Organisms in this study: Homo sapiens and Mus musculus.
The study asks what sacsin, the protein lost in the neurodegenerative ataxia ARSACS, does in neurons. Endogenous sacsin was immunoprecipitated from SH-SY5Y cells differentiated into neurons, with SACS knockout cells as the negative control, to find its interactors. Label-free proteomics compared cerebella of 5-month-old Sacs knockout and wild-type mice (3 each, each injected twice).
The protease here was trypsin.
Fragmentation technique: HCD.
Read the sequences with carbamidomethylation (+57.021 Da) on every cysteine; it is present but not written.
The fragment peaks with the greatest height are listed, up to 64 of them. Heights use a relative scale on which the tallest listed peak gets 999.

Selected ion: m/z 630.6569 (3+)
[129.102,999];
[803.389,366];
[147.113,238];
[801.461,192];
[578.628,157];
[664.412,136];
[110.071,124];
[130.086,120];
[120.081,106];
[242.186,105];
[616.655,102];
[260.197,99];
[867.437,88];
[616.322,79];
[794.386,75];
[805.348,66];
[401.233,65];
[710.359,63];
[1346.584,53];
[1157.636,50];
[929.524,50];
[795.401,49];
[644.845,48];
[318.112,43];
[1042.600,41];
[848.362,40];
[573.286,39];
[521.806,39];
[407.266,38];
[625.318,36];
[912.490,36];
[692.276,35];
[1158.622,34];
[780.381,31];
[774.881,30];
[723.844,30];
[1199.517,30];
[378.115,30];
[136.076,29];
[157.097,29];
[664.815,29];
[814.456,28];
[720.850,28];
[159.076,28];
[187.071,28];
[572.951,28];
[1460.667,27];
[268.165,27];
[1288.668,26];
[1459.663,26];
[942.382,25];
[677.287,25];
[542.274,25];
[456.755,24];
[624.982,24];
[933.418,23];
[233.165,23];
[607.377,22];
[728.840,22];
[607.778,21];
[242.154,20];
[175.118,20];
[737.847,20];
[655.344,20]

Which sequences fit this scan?
[Carbamyl]-LKGEMMDLQHGSLFLK
ID confidence: strong, 85%
Not ruled out: none of these [very weak, 15%]

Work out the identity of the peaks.
ion	m/z
a1	129.10
y14++	803.39
y1	147.11
y7	801.46
y15+++	578.63
y6	664.41
imm. H	110.07
y1-NH3	130.09
imm. F	120.08
y2-H2O	242.19
y2	260.20
y15++	867.44
y14-H2O++	794.39
y7++	401.23
y12++	710.36
y10	1157.64
y8	929.52
y11++	644.85
internal-GEM	318.11
y9	1042.60
b7	848.36
y9++	521.81
y3	407.27
parent-NH3+++ 13C	625.32
y8-NH3	912.49
y13++	774.88
internal-MMD	378.12
b1	157.10
internal-GE-CO	159.08
internal-GE	187.07
b2-NH3	268.17
y11	1288.67
y8-NH3++	456.76
parent-NH3+++	624.98
y5	607.38